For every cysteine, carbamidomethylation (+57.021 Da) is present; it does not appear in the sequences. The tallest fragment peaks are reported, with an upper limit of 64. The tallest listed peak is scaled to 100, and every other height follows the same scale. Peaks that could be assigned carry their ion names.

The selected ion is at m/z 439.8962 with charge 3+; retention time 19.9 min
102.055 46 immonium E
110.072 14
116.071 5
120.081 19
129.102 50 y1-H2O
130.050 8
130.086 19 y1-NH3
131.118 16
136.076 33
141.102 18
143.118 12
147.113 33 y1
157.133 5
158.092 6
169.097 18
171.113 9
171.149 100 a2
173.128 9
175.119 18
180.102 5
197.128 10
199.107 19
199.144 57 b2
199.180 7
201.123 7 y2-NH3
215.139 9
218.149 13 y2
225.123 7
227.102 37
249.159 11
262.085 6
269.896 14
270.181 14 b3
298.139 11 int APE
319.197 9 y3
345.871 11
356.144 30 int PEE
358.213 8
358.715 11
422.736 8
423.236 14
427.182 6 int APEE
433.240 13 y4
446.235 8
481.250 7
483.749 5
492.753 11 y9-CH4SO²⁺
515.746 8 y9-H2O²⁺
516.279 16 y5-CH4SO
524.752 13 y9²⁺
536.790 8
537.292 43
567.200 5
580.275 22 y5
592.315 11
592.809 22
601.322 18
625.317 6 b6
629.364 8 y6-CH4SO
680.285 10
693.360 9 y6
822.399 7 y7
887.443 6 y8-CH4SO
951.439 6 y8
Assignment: VVAPEELM(+15.99)NTAK
Match confidence: almost certain, 99%
Next best: none close
Intensity explained: 51%; Bond coverage: 10 of 11; Observed mass: 1316.667 Da

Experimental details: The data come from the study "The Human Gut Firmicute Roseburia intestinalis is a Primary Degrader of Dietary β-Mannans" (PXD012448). The sample was taken from Roseburia intestinalis L1-82. Experimental condition: strain: L1-82; genome: PRJNA30005; medium: YCFA with 0.5% glucose; time: mid-exponential phase. The protease used was trypsin. Spectra from Q Exactive, fragmentation method HCD.